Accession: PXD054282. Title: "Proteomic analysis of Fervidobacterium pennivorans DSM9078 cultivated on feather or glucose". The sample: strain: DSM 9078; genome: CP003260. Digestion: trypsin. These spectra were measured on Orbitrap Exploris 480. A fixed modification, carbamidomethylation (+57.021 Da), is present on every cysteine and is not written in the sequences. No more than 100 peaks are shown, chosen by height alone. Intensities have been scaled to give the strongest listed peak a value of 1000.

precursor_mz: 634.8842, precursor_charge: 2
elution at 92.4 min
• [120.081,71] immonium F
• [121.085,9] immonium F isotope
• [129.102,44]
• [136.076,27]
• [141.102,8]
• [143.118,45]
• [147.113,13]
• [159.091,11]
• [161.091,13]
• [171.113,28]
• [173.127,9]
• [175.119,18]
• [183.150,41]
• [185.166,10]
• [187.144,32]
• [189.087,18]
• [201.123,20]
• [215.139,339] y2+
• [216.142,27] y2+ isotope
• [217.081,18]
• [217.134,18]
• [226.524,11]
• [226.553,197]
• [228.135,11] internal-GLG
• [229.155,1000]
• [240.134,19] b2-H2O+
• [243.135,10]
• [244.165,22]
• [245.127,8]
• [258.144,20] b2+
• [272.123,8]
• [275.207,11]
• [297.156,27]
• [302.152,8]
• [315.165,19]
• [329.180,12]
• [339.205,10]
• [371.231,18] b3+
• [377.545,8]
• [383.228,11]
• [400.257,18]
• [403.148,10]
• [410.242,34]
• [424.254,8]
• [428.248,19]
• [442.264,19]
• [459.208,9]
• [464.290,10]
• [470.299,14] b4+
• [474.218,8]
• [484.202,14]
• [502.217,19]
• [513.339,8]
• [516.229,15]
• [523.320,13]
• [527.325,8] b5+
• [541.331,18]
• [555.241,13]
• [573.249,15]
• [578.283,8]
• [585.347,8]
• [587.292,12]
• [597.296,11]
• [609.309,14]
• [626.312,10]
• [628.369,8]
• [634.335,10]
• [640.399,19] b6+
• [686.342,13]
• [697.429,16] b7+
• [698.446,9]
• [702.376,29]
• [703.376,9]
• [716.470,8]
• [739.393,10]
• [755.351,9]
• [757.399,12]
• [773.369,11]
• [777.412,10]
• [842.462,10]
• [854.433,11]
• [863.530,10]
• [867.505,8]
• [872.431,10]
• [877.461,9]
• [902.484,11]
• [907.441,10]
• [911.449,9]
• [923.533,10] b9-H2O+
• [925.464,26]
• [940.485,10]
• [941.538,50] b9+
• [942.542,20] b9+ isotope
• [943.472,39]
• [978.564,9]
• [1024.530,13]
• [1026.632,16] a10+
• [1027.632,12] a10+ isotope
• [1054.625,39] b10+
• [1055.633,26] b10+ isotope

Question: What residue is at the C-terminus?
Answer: V, that is, valine.

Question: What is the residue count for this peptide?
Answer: A total of 12 residues.

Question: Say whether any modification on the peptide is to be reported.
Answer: No modification to report.

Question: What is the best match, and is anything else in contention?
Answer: KEIVGLGPFIPV (very high, 99%)

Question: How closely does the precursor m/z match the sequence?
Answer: The calculated m/z is 634.8843, so the error is -0.1 ppm.